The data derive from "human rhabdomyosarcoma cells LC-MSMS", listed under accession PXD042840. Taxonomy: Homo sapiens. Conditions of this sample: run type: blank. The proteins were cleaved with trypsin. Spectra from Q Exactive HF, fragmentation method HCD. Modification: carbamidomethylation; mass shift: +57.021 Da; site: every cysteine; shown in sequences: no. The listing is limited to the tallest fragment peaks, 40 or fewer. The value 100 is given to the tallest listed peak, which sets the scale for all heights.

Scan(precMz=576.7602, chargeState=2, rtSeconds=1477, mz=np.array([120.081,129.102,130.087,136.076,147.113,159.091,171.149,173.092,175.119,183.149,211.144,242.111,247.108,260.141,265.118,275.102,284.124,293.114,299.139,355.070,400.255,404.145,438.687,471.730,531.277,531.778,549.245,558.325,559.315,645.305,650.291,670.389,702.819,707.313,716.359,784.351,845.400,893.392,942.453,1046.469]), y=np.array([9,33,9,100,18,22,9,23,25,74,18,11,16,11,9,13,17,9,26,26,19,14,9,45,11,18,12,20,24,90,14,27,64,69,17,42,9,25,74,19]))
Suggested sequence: ASTWGTVCDR
Certainty: near certain
Modifications: only the fixed ones; Calculated monoisotopic mass: 1151.5030 Da; Error: +2.5 ppm; Share of listed intensity explained: 17%; Residues whose order the peaks leave open: A1-T3, V7-D9
Annotation:
| m/z | ion |
|---|---|
| 159.091 | imm(W) |
| 175.119 | y(1) |
| 242.111 | b(3)-H2O |
| 438.687 | y(7)-NH3^2 |
| 549.245 | y(4) |
| 650.291 | y(5) |
| 707.313 | y(6) |
| 893.392 | y(7) |